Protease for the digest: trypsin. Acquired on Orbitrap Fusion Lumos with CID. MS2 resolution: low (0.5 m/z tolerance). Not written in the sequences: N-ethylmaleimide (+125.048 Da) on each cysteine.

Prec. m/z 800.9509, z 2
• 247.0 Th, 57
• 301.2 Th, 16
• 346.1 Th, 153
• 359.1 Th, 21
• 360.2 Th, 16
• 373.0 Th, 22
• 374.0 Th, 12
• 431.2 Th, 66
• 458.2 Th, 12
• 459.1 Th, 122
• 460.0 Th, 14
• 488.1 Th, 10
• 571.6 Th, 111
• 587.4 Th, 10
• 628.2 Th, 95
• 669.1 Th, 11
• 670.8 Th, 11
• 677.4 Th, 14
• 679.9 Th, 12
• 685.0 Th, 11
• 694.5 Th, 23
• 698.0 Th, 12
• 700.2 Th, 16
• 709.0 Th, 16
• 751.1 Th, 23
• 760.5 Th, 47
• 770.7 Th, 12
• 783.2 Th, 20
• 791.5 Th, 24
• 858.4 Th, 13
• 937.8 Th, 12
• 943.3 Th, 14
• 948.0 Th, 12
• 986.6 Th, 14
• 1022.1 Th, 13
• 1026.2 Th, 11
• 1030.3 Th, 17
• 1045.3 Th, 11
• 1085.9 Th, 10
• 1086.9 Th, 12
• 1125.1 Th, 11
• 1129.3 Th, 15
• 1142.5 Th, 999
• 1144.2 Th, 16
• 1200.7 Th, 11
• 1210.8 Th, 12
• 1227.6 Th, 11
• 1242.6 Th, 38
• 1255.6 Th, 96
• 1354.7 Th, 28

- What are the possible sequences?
  VFVIPTDEELVIAR
Confidence: 99%

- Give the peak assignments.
  247.0 [b2+]; 346.1 [b3+]; 359.1 [y3+]; 431.2 [a4+]; 459.1 [b4+]; 460.0 [b4+ M+1]; 571.6 [y10++]; 628.2 [y11++]; 1142.5 [y10+]; 1242.6 [b11+]; 1255.6 [y11+]; 1354.7 [y12+]